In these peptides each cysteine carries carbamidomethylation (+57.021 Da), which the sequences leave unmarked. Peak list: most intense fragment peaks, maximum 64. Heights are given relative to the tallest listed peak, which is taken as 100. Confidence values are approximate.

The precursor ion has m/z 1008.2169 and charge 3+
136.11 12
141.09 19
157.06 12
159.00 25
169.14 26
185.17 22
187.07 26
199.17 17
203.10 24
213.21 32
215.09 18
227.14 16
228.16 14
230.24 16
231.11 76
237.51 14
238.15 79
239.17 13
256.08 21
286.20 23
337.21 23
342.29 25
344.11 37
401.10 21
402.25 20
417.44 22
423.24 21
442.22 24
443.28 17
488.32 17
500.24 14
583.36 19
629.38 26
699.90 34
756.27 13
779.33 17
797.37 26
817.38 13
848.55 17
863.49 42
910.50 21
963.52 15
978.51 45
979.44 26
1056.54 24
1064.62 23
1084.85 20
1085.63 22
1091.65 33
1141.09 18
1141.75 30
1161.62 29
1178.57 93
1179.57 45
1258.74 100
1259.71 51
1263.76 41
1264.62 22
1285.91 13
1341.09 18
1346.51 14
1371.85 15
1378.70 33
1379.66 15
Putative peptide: TEIVEGLLGADLVGFHLPGGAQNFLVLSR
Confidence: confident
Could also be: none
Mods: none | Elemental formula: C138H220N36O40 | Matched intensity: 32% | Backbone bonds with an ion: 12 of 28 | From protein: Trehalose-6-phosphate synthase (otsA, A0R4M9) | Taxon: Mycolicibacterium smegmatis
Peak labels: y4++ (238.15), y7 (848.55), y11 (1161.62), y12 (1258.74), y13 (1371.85), y18++ (963.52), y20++ (1056.54), y21++ (1084.85), y22++ (1141.09), b2 (231.11), b3 (344.11), b6 (629.38), y1-H2O (157.06), a2 (203.10), y12 13C (1259.71)

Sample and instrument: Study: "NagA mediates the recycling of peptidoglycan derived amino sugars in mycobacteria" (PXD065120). organism=Mycolicibacterium smegmatis. Whole-cell proteomics of Mycobacterium smegmatis wild type and a nagA deletion mutant grown in 7H9 medium to mid-exponential phase. The study asks how loss of the GlcNAc-6-P deacetylase NagA changes cell wall related protein abundance. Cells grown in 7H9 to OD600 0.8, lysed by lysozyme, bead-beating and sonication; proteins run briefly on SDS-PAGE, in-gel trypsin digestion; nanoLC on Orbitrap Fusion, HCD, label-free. The proteins had been digested by trypsin. Recorded on Orbitrap Fusion. Fragment m/z values are accurate only to about 0.5.